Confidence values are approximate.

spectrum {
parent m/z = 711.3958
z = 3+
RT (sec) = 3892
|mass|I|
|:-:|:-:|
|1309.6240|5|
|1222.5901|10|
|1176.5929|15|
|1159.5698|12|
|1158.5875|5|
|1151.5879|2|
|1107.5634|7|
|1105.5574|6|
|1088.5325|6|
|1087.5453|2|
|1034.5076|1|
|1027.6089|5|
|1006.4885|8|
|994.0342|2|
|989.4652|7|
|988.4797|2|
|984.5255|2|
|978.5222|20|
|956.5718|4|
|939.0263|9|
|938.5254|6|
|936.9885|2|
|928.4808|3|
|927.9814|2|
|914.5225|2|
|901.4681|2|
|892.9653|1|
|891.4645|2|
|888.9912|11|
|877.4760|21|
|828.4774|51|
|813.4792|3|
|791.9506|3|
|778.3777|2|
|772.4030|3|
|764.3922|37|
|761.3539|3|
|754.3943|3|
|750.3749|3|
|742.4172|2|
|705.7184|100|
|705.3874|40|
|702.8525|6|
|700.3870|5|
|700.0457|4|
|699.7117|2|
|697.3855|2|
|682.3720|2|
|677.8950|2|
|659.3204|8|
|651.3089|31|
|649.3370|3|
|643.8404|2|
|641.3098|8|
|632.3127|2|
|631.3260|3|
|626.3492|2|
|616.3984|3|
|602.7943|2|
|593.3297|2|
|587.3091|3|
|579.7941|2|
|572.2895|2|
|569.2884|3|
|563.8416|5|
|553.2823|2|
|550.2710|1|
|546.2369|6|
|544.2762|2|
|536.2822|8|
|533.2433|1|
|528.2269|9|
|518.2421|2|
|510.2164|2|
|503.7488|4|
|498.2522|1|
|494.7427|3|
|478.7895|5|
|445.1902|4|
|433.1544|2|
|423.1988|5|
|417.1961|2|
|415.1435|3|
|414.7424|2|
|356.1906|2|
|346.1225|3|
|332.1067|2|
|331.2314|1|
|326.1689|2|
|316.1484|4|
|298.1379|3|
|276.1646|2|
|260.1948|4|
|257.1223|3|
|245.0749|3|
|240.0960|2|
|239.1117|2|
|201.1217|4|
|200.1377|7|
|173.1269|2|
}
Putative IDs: {"QQVH[Carbamidomethyl]VELDVAKPDLTAALK": "probable"}
Mods: carbamidomethylation on H4
Calculated monoisotopic mass: 2131.1637 Da
Share of listed intensity explained: 62%
Backbone bonds with an ion: 13 of 18
From protein: Glial fibrillary acidic protein (GFAP, P14136)
Ion assignments: [(200.1377, "AK internal"), (239.1117, "b2-H2O"), (240.0960, "b2-NH3"), (257.1223, "b2"), (260.1948, "y2"), (326.1689, "PDL internal"), (331.2314, "y3"), (356.1906, "b3"), (414.7424, "y8 2+"), (423.1988, "H[Carbamidomethyl]VE internal"), (478.7895, "y9 2+"), (494.7427, "b8-H2O 2+"), (498.2522, "PDLTA internal"), (503.7488, "b8 2+"), (533.2433, "b4-NH3"), (536.2822, "H[Carbamidomethyl]VEL internal"), (544.2762, "b9-H2O 2+"), (550.2710, "b4"), (553.2823, "b9 2+"), (563.8416, "y11 2+"), (569.2884, "PDLTAA internal"), (579.7941, "b10-H2O 2+"), (616.3984, "y6"), (631.3260, "b5-H2O"), (632.3127, "b5-NH3"), (643.8404, "b11-H2O 2+"), (649.3370, "b5"), (677.8950, "y13 2+"), (705.3874, "precursor-H2O 3+"), (705.7184, "precursor-NH3 3+"), (742.4172, "y14 2+"), (750.3749, "b13-NH3 2+"), (761.3539, "b6-NH3"), (778.3777, "b6"), (791.9506, "y15 2+"), (828.4774, "y8"), (888.9912, "y16 2+"), (891.4645, "b7"), (892.9653, "b16-NH3 2+"), (901.4681, "b16 2+"), (927.9814, "b17-H2O 2+"), (928.4808, "b17-NH3 2+"), (936.9885, "b17 2+"), (938.5254, "y17 2+"), (939.0263, "y17 2+ isotope"), (956.5718, "y9"), (984.5255, "b18-H2O 2+"), (988.4797, "b8-H2O"), (989.4652, "b8-NH3"), (994.0342, "y18-NH3 2+"), (1006.4885, "b8"), (1027.6089, "y10"), (1087.5453, "b9-H2O"), (1088.5325, "b9-NH3"), (1105.5574, "b9"), (1158.5875, "b10-H2O"), (1159.5698, "b10-NH3"), (1176.5929, "b10")]

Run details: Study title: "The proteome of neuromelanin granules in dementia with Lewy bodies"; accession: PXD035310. The biological source of the sample is Homo sapiens. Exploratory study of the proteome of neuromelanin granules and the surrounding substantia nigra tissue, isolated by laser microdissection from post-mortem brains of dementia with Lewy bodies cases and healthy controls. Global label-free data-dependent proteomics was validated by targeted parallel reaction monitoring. Proteolysis: trypsin. Mass spectrometer Orbitrap Fusion Lumos, fragmentation HCD.